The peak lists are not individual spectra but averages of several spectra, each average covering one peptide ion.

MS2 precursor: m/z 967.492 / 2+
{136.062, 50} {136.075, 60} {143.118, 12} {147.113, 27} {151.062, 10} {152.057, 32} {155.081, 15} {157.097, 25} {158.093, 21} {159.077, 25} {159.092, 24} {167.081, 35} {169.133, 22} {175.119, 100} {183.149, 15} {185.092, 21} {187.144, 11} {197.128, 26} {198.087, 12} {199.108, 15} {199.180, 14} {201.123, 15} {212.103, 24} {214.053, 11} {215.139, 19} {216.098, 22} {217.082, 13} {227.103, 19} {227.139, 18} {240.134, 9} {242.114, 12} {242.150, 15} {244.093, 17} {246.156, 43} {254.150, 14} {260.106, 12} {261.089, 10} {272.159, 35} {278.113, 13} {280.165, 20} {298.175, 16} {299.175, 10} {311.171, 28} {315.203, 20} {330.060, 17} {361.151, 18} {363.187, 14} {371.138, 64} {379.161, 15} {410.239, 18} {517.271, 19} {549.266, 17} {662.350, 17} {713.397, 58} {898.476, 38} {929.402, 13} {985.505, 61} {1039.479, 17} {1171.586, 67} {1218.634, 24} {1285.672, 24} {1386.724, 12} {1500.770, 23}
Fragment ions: 175.12 -> y1 +R; 517.27 -> y4 +NVE; 713.40 -> y6 +PV; 898.48 -> y8 +GQ; 985.51 -> y9 +S; 1171.59 -> y10 +W; 159.08 -> b2 +SA; 272.16 -> b3 +L; 549.27 -> b5 +YN; 158.09 -> y1-NH3; 254.15 -> b3-H2O; 311.17 -> int. PVN; 361.15 -> int. YNT-H2O; 379.16 -> int. YNT; 410.24 -> int. PVNV; 136.08 -> imm(Y); 159.09 -> imm(W)
Putative peptide: SALYNTLWSGQPVNVER
P(correct): 99%
PTMs: none
Formula: C86H132N24O27
Bonds covered: 9 of 16
Order taken from the database: S1-A2, Y4-N5, T6-L7, G10-Q11, P12-V13, N14-E16

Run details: The sample is from Escherichia coli. Peptide fragmentation: HCD.